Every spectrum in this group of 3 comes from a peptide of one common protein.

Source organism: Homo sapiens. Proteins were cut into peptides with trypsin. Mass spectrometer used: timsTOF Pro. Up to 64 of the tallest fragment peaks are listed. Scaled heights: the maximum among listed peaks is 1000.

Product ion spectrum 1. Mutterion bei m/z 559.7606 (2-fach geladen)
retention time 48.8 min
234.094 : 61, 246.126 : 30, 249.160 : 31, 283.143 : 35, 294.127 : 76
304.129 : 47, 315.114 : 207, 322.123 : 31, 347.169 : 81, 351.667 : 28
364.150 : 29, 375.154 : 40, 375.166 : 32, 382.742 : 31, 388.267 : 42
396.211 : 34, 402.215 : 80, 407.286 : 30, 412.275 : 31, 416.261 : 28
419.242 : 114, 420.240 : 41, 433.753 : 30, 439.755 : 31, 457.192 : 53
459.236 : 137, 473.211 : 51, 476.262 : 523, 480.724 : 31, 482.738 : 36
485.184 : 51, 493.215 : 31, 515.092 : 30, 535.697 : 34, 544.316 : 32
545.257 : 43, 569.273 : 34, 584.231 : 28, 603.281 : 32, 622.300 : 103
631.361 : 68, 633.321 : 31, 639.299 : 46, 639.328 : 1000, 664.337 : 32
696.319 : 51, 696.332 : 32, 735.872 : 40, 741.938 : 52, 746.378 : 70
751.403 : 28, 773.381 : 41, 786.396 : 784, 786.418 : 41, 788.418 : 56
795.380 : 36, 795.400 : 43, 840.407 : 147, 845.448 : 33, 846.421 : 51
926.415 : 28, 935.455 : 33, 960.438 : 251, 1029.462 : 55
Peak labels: y3 at 419.242, y4 at 476.262, y5 at 639.328, y6 at 786.396, y7 at 960.438, y7^2+ at 480.724, y3-NH3 at 402.215, y4-NH3 at 459.236, y5-NH3 at 622.300, y8-H2O at 1029.462, b3-H2O at 315.114, internal C[+71.0371]F-CO at 294.127, internal C[+71.0371]F at 322.123, internal C[+71.0371]FY at 485.184
Leading candidate: ASC[+71.0371]FYGPFR
Confidence: very strong, 99%

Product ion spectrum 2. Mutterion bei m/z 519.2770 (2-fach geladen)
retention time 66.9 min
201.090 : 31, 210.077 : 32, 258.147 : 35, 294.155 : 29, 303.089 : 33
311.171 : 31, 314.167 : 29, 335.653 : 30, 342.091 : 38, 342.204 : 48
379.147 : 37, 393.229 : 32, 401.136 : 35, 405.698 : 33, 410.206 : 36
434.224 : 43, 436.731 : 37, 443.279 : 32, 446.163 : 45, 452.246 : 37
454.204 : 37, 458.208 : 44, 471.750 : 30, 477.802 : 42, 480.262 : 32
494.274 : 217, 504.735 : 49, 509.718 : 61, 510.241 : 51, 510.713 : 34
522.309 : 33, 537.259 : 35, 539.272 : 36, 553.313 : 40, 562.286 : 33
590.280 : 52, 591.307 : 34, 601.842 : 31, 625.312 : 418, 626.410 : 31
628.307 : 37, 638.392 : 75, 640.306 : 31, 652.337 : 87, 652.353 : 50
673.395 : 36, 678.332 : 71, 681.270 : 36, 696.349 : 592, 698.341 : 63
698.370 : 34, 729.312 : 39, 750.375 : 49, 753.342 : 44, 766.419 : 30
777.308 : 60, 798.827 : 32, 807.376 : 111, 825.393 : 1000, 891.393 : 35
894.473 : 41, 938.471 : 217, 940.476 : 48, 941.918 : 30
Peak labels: y3 at 393.229, y4 at 494.274, y5 at 625.312, y6 at 696.349, y7 at 825.393, y8 at 938.471, b3 at 342.204, y6-H2O at 678.332, y7-H2O at 807.376
Leading candidate: VLEAMTAFR
Confidence: very strong, 99%

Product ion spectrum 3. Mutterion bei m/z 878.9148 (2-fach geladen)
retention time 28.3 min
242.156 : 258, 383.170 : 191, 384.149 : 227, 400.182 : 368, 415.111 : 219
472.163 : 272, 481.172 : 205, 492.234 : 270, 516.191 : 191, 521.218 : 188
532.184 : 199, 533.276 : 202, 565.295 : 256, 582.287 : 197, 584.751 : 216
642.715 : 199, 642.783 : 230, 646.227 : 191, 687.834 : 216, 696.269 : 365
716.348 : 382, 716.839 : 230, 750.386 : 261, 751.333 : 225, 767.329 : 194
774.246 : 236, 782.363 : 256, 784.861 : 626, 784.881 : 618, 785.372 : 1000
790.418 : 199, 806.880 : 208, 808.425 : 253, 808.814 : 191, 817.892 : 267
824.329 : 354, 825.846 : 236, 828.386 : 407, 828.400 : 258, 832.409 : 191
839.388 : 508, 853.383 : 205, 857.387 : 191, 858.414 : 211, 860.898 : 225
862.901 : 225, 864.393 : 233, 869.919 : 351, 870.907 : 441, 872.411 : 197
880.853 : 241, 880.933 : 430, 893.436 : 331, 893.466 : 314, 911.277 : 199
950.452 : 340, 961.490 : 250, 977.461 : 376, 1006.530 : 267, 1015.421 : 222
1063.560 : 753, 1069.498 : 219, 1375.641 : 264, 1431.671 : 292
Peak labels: y8 at 893.436, y9 at 1006.530, y10 at 1063.560, y12^2+ at 687.834, y13 at 1431.671, y13^2+ at 716.348, y14^2+ at 784.881, y15^2+ at 828.386, b4 at 383.170, b8 at 864.393, b9 at 977.461, prec-H2O^2+ at 869.919
Leading candidate: TSHGHC[+71.0371]GLLSENGAFR
Confidence: very strong, 99%

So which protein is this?
Delta-aminolevulinic acid dehydratase (ALAD, P13716).

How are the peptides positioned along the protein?
TSHGHCGLLSENGAFR (127-142), ASCFYGPFR (201-209), VLEAMTAFR (300-308).

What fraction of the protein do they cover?
34 of 330 residues; coverage 10%.